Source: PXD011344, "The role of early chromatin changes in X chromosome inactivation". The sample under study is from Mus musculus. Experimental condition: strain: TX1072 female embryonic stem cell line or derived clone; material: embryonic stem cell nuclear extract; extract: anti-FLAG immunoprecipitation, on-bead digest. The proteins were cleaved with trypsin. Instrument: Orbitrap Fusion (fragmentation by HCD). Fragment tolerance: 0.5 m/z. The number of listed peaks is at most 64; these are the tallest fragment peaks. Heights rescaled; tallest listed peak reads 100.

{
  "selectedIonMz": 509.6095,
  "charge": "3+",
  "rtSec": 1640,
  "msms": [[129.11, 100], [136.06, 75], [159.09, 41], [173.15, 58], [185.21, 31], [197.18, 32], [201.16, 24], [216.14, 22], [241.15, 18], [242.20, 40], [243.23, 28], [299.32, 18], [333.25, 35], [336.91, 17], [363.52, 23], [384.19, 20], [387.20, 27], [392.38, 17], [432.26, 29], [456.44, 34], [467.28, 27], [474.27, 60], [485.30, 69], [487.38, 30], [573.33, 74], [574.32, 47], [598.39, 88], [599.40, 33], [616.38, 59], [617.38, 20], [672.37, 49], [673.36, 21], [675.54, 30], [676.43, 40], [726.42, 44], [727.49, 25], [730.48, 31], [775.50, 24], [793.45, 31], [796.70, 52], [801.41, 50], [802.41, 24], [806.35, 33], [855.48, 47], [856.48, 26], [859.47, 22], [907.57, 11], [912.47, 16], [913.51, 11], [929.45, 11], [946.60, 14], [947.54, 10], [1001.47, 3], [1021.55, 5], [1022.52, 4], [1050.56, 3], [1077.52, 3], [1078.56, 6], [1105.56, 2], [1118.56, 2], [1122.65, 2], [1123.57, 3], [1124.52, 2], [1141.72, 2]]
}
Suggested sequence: NRITLQEVVSHCK, 0.99
Monoisotopic mass: 1525.8035 Da
Error: +2.1 ppm
Matched intensity: 51%
Organism: Mus musculus
Measured neutral mass: 1525.807 Da
Fragment ions: 129.11 y1-H2O | 136.06 b2^2 | 336.91 y6^2 | 384.19 b3 | 387.20 y3 | 392.38 y7-H2O^2 | 467.28 b4-H2O | 474.27 y4 | 485.30 b4 | 573.33 y5 | 598.39 b5 | 599.40 b5+i | 672.37 y6 | 673.36 y6+i | 726.42 b6 | 727.49 b6+i | 801.41 y7 | 802.41 y7+i | 855.48 b7 | 856.48 b7+i | 912.47 y8-NH3 | 913.51 y8-NH3+i | 929.45 y8 | 1122.65 b10-H2O | 1123.57 b10-NH3 | 1124.52 b10-NH3+i